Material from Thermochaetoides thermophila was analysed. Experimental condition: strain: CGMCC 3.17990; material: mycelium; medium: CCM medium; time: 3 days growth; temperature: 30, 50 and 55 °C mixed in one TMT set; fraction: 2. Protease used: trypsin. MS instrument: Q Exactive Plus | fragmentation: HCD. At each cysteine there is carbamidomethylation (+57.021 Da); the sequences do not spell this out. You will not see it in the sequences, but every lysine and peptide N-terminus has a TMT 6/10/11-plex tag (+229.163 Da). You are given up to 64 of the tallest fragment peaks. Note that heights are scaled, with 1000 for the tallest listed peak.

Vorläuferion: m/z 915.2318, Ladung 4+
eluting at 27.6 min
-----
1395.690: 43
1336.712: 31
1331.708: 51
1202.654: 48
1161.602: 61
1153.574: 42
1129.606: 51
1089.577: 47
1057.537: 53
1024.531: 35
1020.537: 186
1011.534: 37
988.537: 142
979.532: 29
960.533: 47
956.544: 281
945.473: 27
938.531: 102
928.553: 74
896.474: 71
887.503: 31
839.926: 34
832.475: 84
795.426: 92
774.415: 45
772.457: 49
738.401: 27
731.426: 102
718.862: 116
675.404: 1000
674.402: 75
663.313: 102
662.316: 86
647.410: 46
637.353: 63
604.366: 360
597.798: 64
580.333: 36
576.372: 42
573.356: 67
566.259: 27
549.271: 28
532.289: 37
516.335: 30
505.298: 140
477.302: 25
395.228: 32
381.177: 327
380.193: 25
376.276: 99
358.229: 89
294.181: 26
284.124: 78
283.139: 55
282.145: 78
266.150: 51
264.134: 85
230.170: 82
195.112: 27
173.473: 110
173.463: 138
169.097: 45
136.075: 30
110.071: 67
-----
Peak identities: y1 (376.276); y3 (580.333); y4 (637.353); y5 (738.401); y6 (795.426); y7 (896.474); y8 (1024.531); y9 (1153.574); y11 (1395.690); y17^2 (1020.537); y20^2 (1161.602); b1 (358.229); b2 (505.298); b3 (604.366); b4 (675.404); b5 (772.457); b7 (956.544); b11 (1336.712); y3-64 (516.335); y4-64 (573.356); y5-64 (674.402); y6-64 (731.426); y7-64 (832.475); y8-64 (960.533); y9-64 (1089.577); y10-64 (1202.654); y11-64 (1331.708); y17-64^2 (988.537); y17-18^2 (1011.534); y20-64^2 (1129.606); b7-18 (938.531); a2 (477.302); a3 (576.372); a4 (647.410); a7 (928.553); int(AP) (169.097); int(PP) (195.112); int(PPS-18) (264.134); int(APP) (266.150); int(PPS) (282.145); int(PAN) (283.139); int(PAD) (284.124); int(PPV) (294.181); int(HIE) (380.193); int(PPAD) (381.177); int(PPVT) (395.228); int(PPVTH) (532.289); int(PPADPA) (549.271); int(PADPAN) (566.259); immonium H (110.071); whole tag (230.170)
Sequences that fit: {"QFVAPPSPPADPANPPVTHIEIEQTGTGGM[Oxidation]K": "99%"}
Calculated mass: 3656.8914 Da
Precursor error: +1.8 ppm
Explained intensity: 85%
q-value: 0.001
Species: Chaetomium thermophilum
Precursor neutral mass: 3656.898 Da
Order not shown by the fragments: P6-S7, P8-D11, P12-N14, P15-I20, E21-I22, G29-M30